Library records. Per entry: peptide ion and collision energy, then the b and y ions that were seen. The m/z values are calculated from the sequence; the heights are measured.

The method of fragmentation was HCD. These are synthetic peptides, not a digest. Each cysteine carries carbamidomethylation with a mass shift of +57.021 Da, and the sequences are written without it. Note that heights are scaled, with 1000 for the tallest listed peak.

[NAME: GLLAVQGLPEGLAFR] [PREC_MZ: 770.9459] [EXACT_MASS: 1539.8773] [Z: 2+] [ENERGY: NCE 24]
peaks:
1257.6949 : 93 "y12"
1186.6578 : 192 "y11"
1148.6674 : 19 "b12"
1087.5895 : 559 "y10"
978.5618 : 17 "b10"
959.5309 : 614 "y9"
902.5094 : 126 "y8"
789.4254 : 1000 "y7"
752.4665 : 249 "b8"
692.3726 : 34 "y6"
685.8932 : 242 "y13^2"
639.3824 : 99 "b7"
629.3511 : 31 "y12^2"
593.8326 : 44 "y11^2"
582.3610 : 141 "b6"
563.3300 : 51 "y5"
544.2984 : 48 "y10^2"
454.3024 : 345 "b5"
393.2245 : 83 "y3"
355.2340 : 434 "b4"
322.1874 : 37 "y2"
284.1969 : 249 "b3"
175.1190 : 31 "y1"
171.1128 : 60 "b2"

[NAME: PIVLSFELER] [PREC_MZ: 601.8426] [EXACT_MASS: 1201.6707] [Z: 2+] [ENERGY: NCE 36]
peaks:
1105.6252 : 178 "y9"
992.5411 : 1000 "y8"
893.4727 : 604 "y7"
780.3887 : 613 "y6"
693.3566 : 346 "y5"
546.2882 : 41 "y4"
417.2456 : 91 "y3"
310.2125 : 342 "b3"
211.1441 : 827 "b2"
175.1190 : 257 "y1"

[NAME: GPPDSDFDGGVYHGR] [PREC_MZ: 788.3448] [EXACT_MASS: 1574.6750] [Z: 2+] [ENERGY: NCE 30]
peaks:
1421.6080 : 1000 "y13"
1344.5491 : 35 "b13"
1324.5553 : 180 "y12"
1209.5283 : 302 "y11"
1122.4963 : 208 "y10"
1044.4269 : 26 "b11"
1007.4694 : 299 "y9"
860.4009 : 192 "y8"
759.8340 : 355 "y14^2"
745.3740 : 536 "y7"
711.3077 : 157 "y13^2"
688.3525 : 28 "y6"
605.2678 : 21 "y11^2"
569.2202 : 36 "b6"
532.2626 : 173 "y4"
454.1932 : 24 "b5"
369.1993 : 152 "y3"
367.1612 : 35 "b4"
252.1343 : 25 "b3"
232.1404 : 138 "y2"
175.1190 : 81 "y1"
155.0815 : 406 "b2"

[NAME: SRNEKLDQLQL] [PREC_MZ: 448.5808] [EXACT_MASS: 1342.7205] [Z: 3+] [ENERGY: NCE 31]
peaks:
843.4319 : 262 "b7"
728.4050 : 234 "b6"
616.3301 : 86 "y5"
615.3209 : 278 "b5"
542.7909 : 274 "b9^2"
487.2259 : 476 "b4"
486.2489 : 342 "b8^2"
422.2196 : 490 "b7^2"
364.7061 : 173 "b6^2"
358.1833 : 114 "b3"
132.1019 : 1000 "y1"

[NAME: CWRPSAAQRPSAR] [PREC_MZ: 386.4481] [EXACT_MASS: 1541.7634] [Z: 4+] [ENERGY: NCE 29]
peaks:
520.7834 : 620 "y10^2"
472.2570 : 558 "y9^2"
461.5848 : 945 "y12^3"
430.2408 : 323 "y4"
428.7410 : 474 "y8^2"
399.5584 : 1000 "y11^3"
393.2225 : 590 "y7^2"
357.7039 : 300 "y6^2"
347.5247 : 58 "y10^3"
293.6746 : 46 "y5^2"
215.6241 : 47 "y4^2"
175.1190 : 499 "y1"

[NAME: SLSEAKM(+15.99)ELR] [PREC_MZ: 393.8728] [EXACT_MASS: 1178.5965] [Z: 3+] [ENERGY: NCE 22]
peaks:
979.4877 : 1 "y8"
892.4081 : 2 "b8"
763.4131 : 18 "y6"
692.3760 : 7 "y5"
616.3301 : 1 "b6"
564.2810 : 25 "y4"
546.7896 : 49 "y9^2"
490.2475 : 1000 "y8^2"
446.7315 : 26 "y7^2"
417.2456 : 8 "y3"
382.2102 : 108 "y6^2"
346.6916 : 14 "y5^2"
288.2030 : 37 "y2"
288.1554 : 5 "b3"
282.6441 : 3 "y4^2"
201.1234 : 103 "b2"
175.1190 : 10 "y1"

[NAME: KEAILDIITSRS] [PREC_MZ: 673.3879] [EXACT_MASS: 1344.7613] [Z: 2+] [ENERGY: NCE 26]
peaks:
1217.6736 : 654 "y11"
1088.6310 : 774 "y10"
1017.5939 : 343 "y9"
997.5928 : 28 "b9"
904.5098 : 1000 "y8"
896.5452 : 108 "b8"
791.4258 : 664 "y7"
783.4611 : 135 "b7"
676.3988 : 478 "y6"
670.3770 : 288 "b6"
620.8666 : 219 "b11^2"
563.3148 : 312 "y5"
555.3501 : 254 "b5"
450.2307 : 223 "y4"
442.2660 : 365 "b4"
349.1830 : 62 "y3"
329.1819 : 137 "b3"
262.1510 : 21 "y2"
258.1448 : 170 "b2"

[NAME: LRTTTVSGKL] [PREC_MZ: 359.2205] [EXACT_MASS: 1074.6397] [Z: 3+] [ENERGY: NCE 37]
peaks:
573.3355 : 354 "b5"
472.2878 : 281 "b4"
404.2504 : 553 "y4"
371.2401 : 139 "b3"
317.2183 : 303 "y3"
270.1924 : 334 "b2"
260.1969 : 365 "y2"
186.1237 : 1000 "b3^2"
132.1019 : 226 "y1"

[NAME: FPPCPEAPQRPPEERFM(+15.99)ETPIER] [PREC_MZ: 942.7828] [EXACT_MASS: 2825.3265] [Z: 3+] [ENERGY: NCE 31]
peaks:
1503.7050 : 139 "b13"
1326.6147 : 202 "b22^2"
1291.6100 : 263 "y21^2"
1180.5568 : 131 "b10"
823.8958 : 173 "y13^2"
662.3217 : 414 "y10^2"
615.3461 : 253 "y5"
597.8004 : 163 "y9^2"
502.2119 : 165 "b4"
245.1284 : 299 "b2"
175.1190 : 1000 "y1"

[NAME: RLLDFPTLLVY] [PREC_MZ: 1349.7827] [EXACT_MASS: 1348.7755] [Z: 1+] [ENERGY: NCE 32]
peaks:
1168.7089 : 86 "b10"
1069.6405 : 45 "b9"
956.5564 : 26 "b8"
852.4866 : 7 "y7"
843.4723 : 15 "b7"
705.4182 : 9 "y6"
645.3719 : 95 "b5"
498.3035 : 1000 "b4"
383.2765 : 49 "b3"
281.1496 : 7 "y2"
270.1924 : 14 "b2"

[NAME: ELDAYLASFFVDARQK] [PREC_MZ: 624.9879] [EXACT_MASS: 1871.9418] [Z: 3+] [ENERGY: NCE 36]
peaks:
1281.6949 : 122 "y11"
1168.6110 : 685 "y10"
1097.5739 : 748 "y9"
1010.5418 : 449 "y8"
863.4734 : 927 "y7"
758.4014 : 26 "y13^2"
722.8828 : 83 "y12^2"
716.4050 : 720 "y6"
641.3511 : 248 "y11^2"
617.3365 : 671 "y5"
584.8091 : 319 "y10^2"
549.2905 : 280 "y9^2"
505.7745 : 161 "y8^2"
502.3096 : 1000 "y4"
432.2403 : 160 "y7^2"
431.2725 : 66 "y3"
358.7061 : 21 "y6^2"
358.1609 : 71 "b3"
275.1714 : 16 "y2"
251.6584 : 20 "y4^2"
243.1339 : 61 "b2"
216.1399 : 90 "y3^2"
147.1128 : 56 "y1"

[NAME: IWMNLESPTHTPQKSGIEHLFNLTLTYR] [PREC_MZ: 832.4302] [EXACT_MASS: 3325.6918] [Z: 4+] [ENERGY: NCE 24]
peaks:
1027.5571 : 17 "y8"
1009.8501 : 55 "y26^3"
966.1699 : 20 "y25^3"
928.1556 : 8 "y24^3"
890.4609 : 21 "y23^3"
880.4887 : 13 "y7"
875.9327 : 10 "b15^2"
847.4467 : 20 "y22^3"
832.4437 : 1000 "y14^2"
816.4107 : 7 "b21^3"
768.3692 : 19 "b13^2"
767.3879 : 11 "b20^3"
729.6932 : 5 "b19^3"
658.3381 : 10 "b5"
653.3617 : 9 "y5"
545.2541 : 7 "b4"
431.2112 : 8 "b3"
300.1707 : 52 "b2"
175.1190 : 4 "y1"

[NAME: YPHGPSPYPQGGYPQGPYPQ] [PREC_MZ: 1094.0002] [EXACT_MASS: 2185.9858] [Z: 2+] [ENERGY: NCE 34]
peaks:
1683.7550 : 93 "b16"
1626.7335 : 55 "b15"
1401.6222 : 326 "b13"
1238.5588 : 130 "b12"
1181.5375 : 55 "b11"
1124.5160 : 56 "b10"
1020.9656 : 20 "b19^2"
949.4414 : 18 "y8"
899.4046 : 166 "b8"
842.3812 : 31 "b16^2"
786.3781 : 195 "y7"
736.3413 : 69 "b7"
639.2885 : 134 "b6"
619.7831 : 23 "b12^2"
561.2667 : 94 "y5"
504.2453 : 21 "y4"
455.2037 : 21 "b4"
407.1925 : 55 "y3"
398.1823 : 39 "b3"
261.1234 : 66 "b2"
244.1292 : 1000 "y2"
147.0764 : 136 "y1"